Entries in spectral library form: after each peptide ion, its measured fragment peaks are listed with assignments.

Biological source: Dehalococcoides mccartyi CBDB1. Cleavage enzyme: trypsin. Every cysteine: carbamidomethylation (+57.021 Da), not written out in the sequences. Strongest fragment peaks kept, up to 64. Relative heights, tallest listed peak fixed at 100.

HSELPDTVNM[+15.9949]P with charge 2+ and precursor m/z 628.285
136.076 37
173.129 12 int(TV-CO)
175.119 9
178.053 19
181.097 12
185.165 19
201.124 14 int(TV)
210.025 44
213.160 12
214.119 10 int(VN)
218.150 11
225.098 18 b2
245.095 15 y2-H2O
262.086 58 int(NM[+15.9949])
263.106 27 y2
274.155 16
279.098 15
354.142 21 b3
377.148 34 y3
431.209 22 b8-H2O²⁺
440.214 14 b8²⁺
440.263 39
467.225 74 b4
488.231 18 b9-H2O²⁺
531.271 10
538.755 24
550.281 11
552.743 12
561.749 42 b10-H2O²⁺
570.754 100 b10²⁺
578.769 17
587.282 23
587.774 69
596.288 52 parent-CH4SO²⁺
620.355 11
648.346 48
654.312 21
674.282 16 y6-H2O
679.307 18 b6
725.348 25 y7-CH4SO
755.405 10
762.346 18 b7-H2O
777.364 12
780.354 38 b7
789.347 14 y7
793.399 10
812.418 10
828.918 9
841.376 18
861.411 27 b8-H2O
879.421 66 b8
927.443 10
935.472 13
936.474 24
955.416 11
977.431 11
985.430 9
993.465 65 b9
1026.522 19
1028.544 12
1044.533 18
1053.423 11
1070.449 12
1140.499 57 b10
Est. probability: 99%

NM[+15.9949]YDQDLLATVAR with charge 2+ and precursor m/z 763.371
124.744 8
124.783 3
134.733 4
136.076 4 imm Y
141.196 4
153.066 7
170.092 19
181.061 32
183.942 8
198.088 8 b2-CH4SO
198.375 7
210.025 14
211.835 7
216.417 7
227.187 8
245.059 11 b2-NH3
246.156 20 y2
262.086 100 b2
277.415 7
299.931 7
307.057 7
307.077 8
345.225 14 y3
361.153 10 b3-CH4SO
391.643 7
425.150 15 b3
433.963 7
446.271 46 y4
454.344 8
465.108 7
505.146 7
517.309 47 y5
540.175 13 b4
559.197 8
610.439 8
630.393 40 y6
677.307 7
693.017 7
706.859 8
720.774 7
727.125 8
727.437 7
743.478 29 y7
745.300 7
745.411 9
754.866 8
858.502 36 y8
981.437 7 a8
986.563 25 y9
1009.420 8 b8
1046.405 7
1050.393 8
1067.863 8
1101.591 67 y10
1103.940 8
1115.683 7
1200.825 10
1210.118 7
1247.633 12 y11-NH3
1264.657 96 y11
1429.773 7
1511.733 8
Est. probability: 99%

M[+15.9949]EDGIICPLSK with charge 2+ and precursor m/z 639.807
147.897 9
147.911 24
173.457 17
177.652 9
191.049 51
210.025 21
234.145 12 y2
247.112 11
249.090 43 a2
259.074 24 b2-H2O
259.111 16
277.085 40 b2
295.115 18
304.133 13
305.360 9
346.989 8
367.136 13
367.174 11
368.010 8
368.725 9
370.207 8
388.154 9
392.112 31 b3
421.096 9
427.100 9
427.164 14
444.191 19
444.283 54 y4
474.377 10
489.267 42
498.502 8
499.225 9
502.704 8
516.209 11
534.224 31 a5
560.245 10
562.217 27 b5
568.293 11
571.283 12
575.929 9
599.755 9
600.302 11
604.313 65 y5
607.806 41 parent-CH4SO²⁺
630.808 11 parent-H2O²⁺
631.298 9 parent-NH3²⁺
637.767 9
673.204 9
693.350 11
704.360 39
717.397 91 y6
778.632 9
778.859 14
830.483 9 y7
858.396 10
874.461 53
887.500 65 y8
975.512 31
1001.499 8
1002.529 100 y9
1022.491 14
1088.597 32
1141.554 19
1284.071 11
Est. probability: 99%

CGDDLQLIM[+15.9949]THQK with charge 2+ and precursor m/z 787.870
127.198 11
173.460 10
187.064 10
210.025 14
218.059 12 b2
257.161 14 y2-H2O
258.144 11 y2-NH3
275.172 25 y2
333.086 48 b3
367.654 10
412.231 35 y3
448.113 86 b4
482.974 10
513.279 29 y4
513.801 10
529.224 10
533.202 45 a5
543.183 16 b5-H2O
556.607 10
559.148 15
561.197 40 b5
596.314 22 y5-CH4SO
660.315 98 y5
672.232 14 b6-NH3
679.340 11 y11²⁺
679.845 12 y11²⁺+i
689.257 27 b6
709.398 24 y6-CH4SO
712.742 11
738.354 11
746.863 15
747.362 30
750.072 11
755.873 84 parent-CH4SO²⁺
757.320 13
766.918 27
770.840 13
773.399 100 y6
778.865 38 parent-H2O²⁺
779.355 71 parent-NH3²⁺
784.326 14 b7-H2O
802.340 50 b7
803.354 10
822.485 27 y7-CH4SO
883.106 10
886.481 98 y7
893.679 11
915.425 19 b8
933.519 13
950.546 19 y8-CH4SO
997.518 31 y8-NH3
1014.540 84 y8
1063.624 13 y9-CH4SO
1127.624 28 y9
1145.498 13 b10-H2O
1196.526 10
1215.035 10
1242.657 10 y10
1243.655 15
1300.568 16 b11
1408.157 10
1509.597 10
1547.377 10
1574.557 13
Est. probability: 99%